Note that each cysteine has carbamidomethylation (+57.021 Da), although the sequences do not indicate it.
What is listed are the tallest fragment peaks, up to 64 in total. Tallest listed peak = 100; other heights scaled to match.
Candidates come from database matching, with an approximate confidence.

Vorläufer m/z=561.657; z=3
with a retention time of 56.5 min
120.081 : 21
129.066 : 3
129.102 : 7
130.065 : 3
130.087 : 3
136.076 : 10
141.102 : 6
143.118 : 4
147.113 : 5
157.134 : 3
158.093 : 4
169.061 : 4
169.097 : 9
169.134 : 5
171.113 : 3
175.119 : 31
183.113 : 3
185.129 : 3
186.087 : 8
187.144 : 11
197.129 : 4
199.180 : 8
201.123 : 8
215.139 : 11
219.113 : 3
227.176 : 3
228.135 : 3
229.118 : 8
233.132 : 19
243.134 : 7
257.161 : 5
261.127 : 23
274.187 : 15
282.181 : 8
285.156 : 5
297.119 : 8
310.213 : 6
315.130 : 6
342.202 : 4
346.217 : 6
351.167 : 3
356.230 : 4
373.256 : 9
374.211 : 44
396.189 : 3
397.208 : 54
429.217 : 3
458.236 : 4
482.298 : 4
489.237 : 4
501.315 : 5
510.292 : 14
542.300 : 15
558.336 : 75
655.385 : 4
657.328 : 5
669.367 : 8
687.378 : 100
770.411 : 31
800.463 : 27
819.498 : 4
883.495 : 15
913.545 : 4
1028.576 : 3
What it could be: {"M(ox)IIPALDLIEGQVVR": "99%"}
Mods: oxidation on M1
Theoretical neutral mass: 1681.9437 Da
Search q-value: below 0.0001
Taxon: Aliivibrio salmonicida
Precursor neutral mass: 1681.949 Da
Residues the ladder does not order: M1-I2, P4-A5
Interpreted peaks: y6 687.378, y5 558.336, PALD internal 397.208, b3 374.211, b7 770.411, y1 175.119, y7 800.463, b2 261.127, a2 233.132, b8 883.495, y2 274.187, b5 542.300, PALDL internal 510.292, IE-CO internal 215.139, PA internal 169.097, y3 373.256, II-CO internal 199.180, LD internal 229.118, IPA internal 282.181, EGQ-H2O internal 297.119, LD-CO internal 201.123, GQ internal 186.087, y6-H2O 669.367, IE internal 243.134, a3 346.217, b3-CH4SO 310.213, PA-CO internal 141.102, EGQ internal 315.130, y4 501.315, y2-NH3 257.161, GQV internal 285.156, y8 913.545, b2-CH4SO 197.129, b6 655.385, b8-CH4SO 819.498, LDL internal 342.202, y3-NH3 356.230, y1-NH3 158.093, II internal 227.176, AL-CO internal 157.134, QV internal 228.135, y9 1028.576, AL internal 185.129

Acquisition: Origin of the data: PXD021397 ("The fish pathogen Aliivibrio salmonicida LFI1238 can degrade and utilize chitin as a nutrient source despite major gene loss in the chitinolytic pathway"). The sample analysed here came from Aliivibrio salmonicida LFI1238. Recorded for this sample: strain: LFI1238; medium: minimal medium with 1% beta-chitin as sole carbon source; time: mid-exponential phase. Cleavage enzyme: trypsin. The fragmentation method was HCD, and the measurements were made on Q Exactive.